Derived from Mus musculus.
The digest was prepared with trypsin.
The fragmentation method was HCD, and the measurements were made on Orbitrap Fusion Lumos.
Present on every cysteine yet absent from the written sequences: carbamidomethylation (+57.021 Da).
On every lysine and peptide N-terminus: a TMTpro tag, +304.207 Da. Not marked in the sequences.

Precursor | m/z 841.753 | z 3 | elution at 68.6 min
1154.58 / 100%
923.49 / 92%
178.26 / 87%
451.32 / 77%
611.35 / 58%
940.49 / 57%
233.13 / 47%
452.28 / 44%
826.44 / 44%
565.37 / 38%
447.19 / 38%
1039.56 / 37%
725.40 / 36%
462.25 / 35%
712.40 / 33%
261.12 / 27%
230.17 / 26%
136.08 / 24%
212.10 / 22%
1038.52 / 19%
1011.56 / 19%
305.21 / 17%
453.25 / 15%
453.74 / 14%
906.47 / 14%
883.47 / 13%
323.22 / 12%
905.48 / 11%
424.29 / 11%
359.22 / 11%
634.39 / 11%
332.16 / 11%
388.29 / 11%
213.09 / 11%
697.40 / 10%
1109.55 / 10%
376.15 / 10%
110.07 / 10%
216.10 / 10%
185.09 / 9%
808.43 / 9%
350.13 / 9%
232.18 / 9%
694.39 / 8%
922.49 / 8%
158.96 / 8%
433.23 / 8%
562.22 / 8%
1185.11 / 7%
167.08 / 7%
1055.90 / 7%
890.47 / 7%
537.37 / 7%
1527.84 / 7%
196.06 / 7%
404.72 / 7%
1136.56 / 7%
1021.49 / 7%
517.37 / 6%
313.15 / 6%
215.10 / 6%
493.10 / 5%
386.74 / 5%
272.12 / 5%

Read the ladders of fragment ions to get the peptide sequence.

Precursor (3+) at m/z 841.753: neutral mass 2522.237 Da.

Here is the y series, read from the C-terminus and starting from water plus a proton (19.018):
y1 451.32: +432.30 = K(+304.21)
y2 611.35: +160.03 = C(+57.02)
y3 712.40: +101.05 = T
y5 923.49: +211.09 = perhaps N + P (order unknown)
y6 1038.52: +115.03 = D
y7 1109.55: +71.03 = A
From the final y ion to the full peptide (MH+): 1413.69 = an open gap

The b ladder begins at 1.007 (a proton) and is read from the N-terminus:
b1 452.28: +451.27 = F with the terminal +304.21
b2 565.37: +113.09 = L/I
b3 725.40: +160.03 = C(+57.02)
b4 826.44: +101.04 = T
b5 883.47: +57.03 = G
b6 940.49: +57.02 = G
b7 1039.56: +99.07 = V
b8 1154.58: +115.02 = D

From b 1154.58, y 1109.55 and the neutral mass: 260.12 = perhaps L/I + M(+15.99), or P + Y (order unknown)

Sequence with mass gaps: FLCTGGVD<gap 260.12>AD<gap 211.09>TCK. I and L are not distinguished.

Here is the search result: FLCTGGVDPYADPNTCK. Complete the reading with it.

PY accounts for the 260.12 gap (calc. 260.116).
PN accounts for the 211.09 gap (calc. 211.096).
The peptide's calculated mass is 2522.243 Da.

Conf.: 99%
Peak identities: 136.08 [Y immonium] | 185.09 [DP-CO internal] | 212.10 [PN internal] | 213.09 [DP internal] | 215.10 [VD internal] | 216.10 [NT internal] | 233.13 [PY-CO internal] | 261.12 [PY internal] | 272.12 [GVD internal] | 305.21 [intact tag] | 313.15 [PNT internal] | 332.16 [PYA internal] | 350.13 [YAD internal] | 376.15 [DPY internal] | 404.72 [y4-H2O^2+] | 424.29 [a1] | 447.19 [DPYA internal] | 451.32 [y1] | 452.28 [b1] | 453.25 [y5-H2O^2+] | 453.74 [y5-NH3^2+] | 462.25 [y5^2+] | 537.37 [a2] | 565.37 [b2] | 611.35 [y2] | 694.39 [y3-H2O] | 697.40 [a3] | 712.40 [y3] | 725.40 [b3] | 808.43 [b4-H2O] | 826.44 [b4] | 883.47 [b5] | 905.48 [y5-H2O] | 906.47 [y5-NH3] | 923.49 [y5] | 940.49 [b6] | 1011.56 [a7] | 1021.49 [y6-NH3] | 1038.52 [y6] | 1039.56 [b7] | 1109.55 [y7] | 1154.58 [b8]